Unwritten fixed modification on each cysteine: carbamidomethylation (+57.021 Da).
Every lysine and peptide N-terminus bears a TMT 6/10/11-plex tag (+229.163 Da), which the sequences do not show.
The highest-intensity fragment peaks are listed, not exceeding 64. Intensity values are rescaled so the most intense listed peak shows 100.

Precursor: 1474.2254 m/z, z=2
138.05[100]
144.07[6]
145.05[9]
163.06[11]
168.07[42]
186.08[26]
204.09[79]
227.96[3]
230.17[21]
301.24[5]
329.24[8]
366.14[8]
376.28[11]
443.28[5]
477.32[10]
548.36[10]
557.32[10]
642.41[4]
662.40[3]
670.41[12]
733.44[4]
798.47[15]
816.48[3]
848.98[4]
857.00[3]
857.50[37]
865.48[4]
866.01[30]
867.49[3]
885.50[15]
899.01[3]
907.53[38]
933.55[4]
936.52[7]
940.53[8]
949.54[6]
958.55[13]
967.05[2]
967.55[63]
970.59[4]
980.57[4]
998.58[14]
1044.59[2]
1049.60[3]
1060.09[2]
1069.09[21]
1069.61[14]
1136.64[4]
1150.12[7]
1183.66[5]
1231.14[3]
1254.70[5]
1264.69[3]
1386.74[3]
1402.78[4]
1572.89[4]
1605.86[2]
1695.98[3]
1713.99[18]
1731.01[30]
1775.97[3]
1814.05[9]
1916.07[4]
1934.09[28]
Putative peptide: VNNLQSIAN(HexNAc2Hex5)ATK
Confidence: 90%
Next best: none close
Mods: an N-glycan of composition HexNAc2Hex5 on N9
Molecular formula: C115[13C]8H209N21[15N]2O58
Calculated mass: 2946.4321 Da
Error: +1.4 ppm
Cleavages seen: 11 of 11
From protein: Laminin subunit beta-1 (LanB1, P11046)
Residues: 1573-1584
Neutral mass: 2946.436 Da
Annotation: [(138.05, "HexNAc fragment"), (144.07, "HexNAc fragment"), (168.07, "HexNAc-2H2O"), (186.08, "HexNAc-H2O"), (204.09, "HexNAc"), (230.17, "tag ion"), (301.24, "a_1"), (329.24, "b_1"), (366.14, "HexHexNAc"), (376.28, "y_1"), (443.28, "b_2"), (477.32, "y_2"), (548.36, "y_3"), (557.32, "b_3"), (642.41, "a_4"), (662.40, "y_4"), (670.41, "b_4"), (733.44, "y_5"), (798.47, "b_5"), (857.50, "a_6"), (866.01, "Y0^2"), (867.49, "b_6-H2O"), (885.50, "b_6"), (933.55, "y_7"), (967.55, "Y1^2"), (970.59, "a_7"), (980.57, "b_7-H2O"), (998.58, "b_7"), (1044.59, "y_8-NH3"), (1069.09, "Y2^2"), (1069.61, "b_8"), (1150.12, "Y3^2"), (1183.66, "b_9"), (1231.14, "Y4^2"), (1254.70, "b_10"), (1402.78, "y_11"), (1731.01, "Y0"), (1934.09, "Y1")]

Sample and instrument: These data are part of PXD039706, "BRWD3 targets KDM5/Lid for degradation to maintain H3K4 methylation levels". Species: Drosophila melanogaster. The digesting enzyme was trypsin. Fragmentation by HCD; spectra measured on Orbitrap Fusion.